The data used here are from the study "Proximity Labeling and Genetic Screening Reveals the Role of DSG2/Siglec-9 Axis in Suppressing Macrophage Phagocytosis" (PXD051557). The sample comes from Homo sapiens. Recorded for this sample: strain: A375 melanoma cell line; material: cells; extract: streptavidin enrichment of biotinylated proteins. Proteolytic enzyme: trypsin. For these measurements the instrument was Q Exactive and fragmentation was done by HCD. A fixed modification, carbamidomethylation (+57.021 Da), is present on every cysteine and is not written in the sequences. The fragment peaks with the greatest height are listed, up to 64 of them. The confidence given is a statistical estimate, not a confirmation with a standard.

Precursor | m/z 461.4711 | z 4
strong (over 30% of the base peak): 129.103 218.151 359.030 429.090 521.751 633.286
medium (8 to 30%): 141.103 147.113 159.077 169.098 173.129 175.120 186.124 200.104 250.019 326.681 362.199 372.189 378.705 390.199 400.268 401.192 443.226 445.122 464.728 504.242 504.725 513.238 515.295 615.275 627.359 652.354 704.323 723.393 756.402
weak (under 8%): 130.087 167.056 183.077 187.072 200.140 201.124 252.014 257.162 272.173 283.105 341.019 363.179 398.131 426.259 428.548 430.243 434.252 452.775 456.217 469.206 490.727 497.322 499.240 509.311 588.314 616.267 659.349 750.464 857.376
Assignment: GKADAGKEGNNPAENGDAK
Confidence: 0.99
Also possible: none close
Precursor mass error: +2.7 ppm | Bond coverage: 12 of 18 | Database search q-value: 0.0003 | Protein match: Non-histone chromosomal protein HMG-17 (HMGN2, P05204) | Residues: 58-76 | Neutral mass: 1841.855 Da | Residues the ladder does not order: G1-K2, G6-N10, G16-D17
What each peak is:
  129.103 y(1)-H2O
  130.087 y(1)-NH3
  147.113 y(1)
  169.098 b(2)-NH3
  186.124 b(2)
  200.140 y(2)-H2O
  201.124 y(2)-NH3
  218.151 y(2)
  257.162 b(3)
  372.189 b(4)
  390.199 y(4)
  401.192 y(8) 2+
  443.226 b(5)
  456.217 b(10)-NH3 2+
  464.728 b(10) 2+
  469.206 int. PAENG
  504.242 y(5)
  513.238 b(11)-NH3 2+
  521.751 b(11) 2+
  615.275 y(6)-H2O
  633.286 y(6)
  704.323 y(7)